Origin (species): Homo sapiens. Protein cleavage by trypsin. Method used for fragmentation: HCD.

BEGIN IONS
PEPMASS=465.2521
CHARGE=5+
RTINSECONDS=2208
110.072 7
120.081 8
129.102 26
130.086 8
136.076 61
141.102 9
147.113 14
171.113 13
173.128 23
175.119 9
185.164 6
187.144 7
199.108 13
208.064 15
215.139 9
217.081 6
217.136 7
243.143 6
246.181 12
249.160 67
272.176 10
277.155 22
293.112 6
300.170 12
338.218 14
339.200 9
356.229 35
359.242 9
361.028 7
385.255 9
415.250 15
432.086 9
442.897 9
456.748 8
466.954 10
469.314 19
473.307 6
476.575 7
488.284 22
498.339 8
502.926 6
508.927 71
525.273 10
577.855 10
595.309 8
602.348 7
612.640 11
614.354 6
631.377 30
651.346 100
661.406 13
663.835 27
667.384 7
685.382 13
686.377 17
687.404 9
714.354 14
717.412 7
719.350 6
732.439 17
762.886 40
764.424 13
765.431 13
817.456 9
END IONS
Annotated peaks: 147.113 is y1 +K, 473.307 is y4 +VNI, 602.348 is y5 +E, 595.309 is y10++, 663.835 is y11++ +H, 442.897 is y11+++, 714.354 is y12++ +T, 476.575 is y12+++, 762.886 is y13++ +P, 508.927 is y13+++, 243.143 is b2 +KN, 356.229 is b3 +L, 469.314 is b4 +L, 685.382 is b6 +ES, 129.102 is y1-H2O, 130.086 is y1-NH3, 338.218 is b3-H2O, 339.200 is b3-NH3, 667.384 is b6-H2O, 110.072 is Imm-H
Leading candidate: KNLLESIPTHSDQEKEVNIK
Match probability: 99%
Monoisotopic mass: 2321.2227 Da
Mass error: +0.6 ppm
Explained intensity: 34%
Cleavages seen: 11 of 19
Organism: Homo sapiens
Measured neutral mass: 2321.224 Da